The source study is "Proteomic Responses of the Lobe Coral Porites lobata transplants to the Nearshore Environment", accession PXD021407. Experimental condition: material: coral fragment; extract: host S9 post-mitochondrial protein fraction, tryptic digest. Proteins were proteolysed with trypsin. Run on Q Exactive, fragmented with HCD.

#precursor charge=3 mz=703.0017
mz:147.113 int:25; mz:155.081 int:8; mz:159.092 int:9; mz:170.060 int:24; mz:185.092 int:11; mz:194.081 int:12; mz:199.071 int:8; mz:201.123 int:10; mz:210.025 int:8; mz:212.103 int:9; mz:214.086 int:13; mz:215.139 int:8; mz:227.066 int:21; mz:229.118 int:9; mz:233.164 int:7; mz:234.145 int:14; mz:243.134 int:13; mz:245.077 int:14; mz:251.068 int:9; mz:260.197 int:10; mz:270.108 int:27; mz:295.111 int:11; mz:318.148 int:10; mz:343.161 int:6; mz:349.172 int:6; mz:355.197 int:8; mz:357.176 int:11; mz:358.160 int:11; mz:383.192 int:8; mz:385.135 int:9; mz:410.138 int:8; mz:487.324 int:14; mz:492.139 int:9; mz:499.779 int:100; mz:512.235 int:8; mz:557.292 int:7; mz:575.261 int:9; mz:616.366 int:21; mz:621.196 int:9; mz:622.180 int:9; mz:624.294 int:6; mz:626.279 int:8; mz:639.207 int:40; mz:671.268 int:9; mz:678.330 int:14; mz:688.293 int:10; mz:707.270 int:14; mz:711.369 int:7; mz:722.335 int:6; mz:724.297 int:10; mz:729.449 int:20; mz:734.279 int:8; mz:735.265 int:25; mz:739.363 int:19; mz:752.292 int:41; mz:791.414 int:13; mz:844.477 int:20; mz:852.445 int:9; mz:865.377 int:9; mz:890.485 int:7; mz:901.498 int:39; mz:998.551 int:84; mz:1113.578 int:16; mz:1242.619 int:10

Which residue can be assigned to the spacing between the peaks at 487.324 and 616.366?
That is a gap of 129.042, so it matches glutamate (E) (residue mass 129.043).

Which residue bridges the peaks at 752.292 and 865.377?
The spacing comes out at 113.085. That corresponds to leucine or isoleucine (L/I), residue mass 113.084.

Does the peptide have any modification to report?
Yes, namely oxidation on M2.

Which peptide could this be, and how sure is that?
FM[+15.9949]DNDLIEDPGDIENLIK, 0.99

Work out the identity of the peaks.
147.113 y1; 155.081 int PG; 201.123 int DL-CO; 215.139 int IE-CO; 227.066 int ED-H2O; 229.118 int DL; 243.134 int IE; 245.077 int ED; 260.197 y2; 270.108 int DPG; 295.111 b2; 343.161 int NDL; 357.176 int IEN; 358.160 int IED; 383.192 int PGDI; 385.135 int DPGD; 410.138 b3; 487.324 y4; 492.139 int M[+15.9949]DND; 499.779 y9^2+; 512.235 int PGDIE; 557.292 y10^2+; 616.366 y5; 621.196 b5-H2O; 622.180 b5-NH3; 626.279 int PGDIEN; 639.207 b5; 688.293 b6-CH4SO; 724.297 a6; 729.449 y6; 734.279 b6-H2O; 735.265 b6-NH3; 752.292 b6; 844.477 y7; 865.377 b7; 901.498 y8; 998.551 y9; 1113.578 y10; 1242.619 y11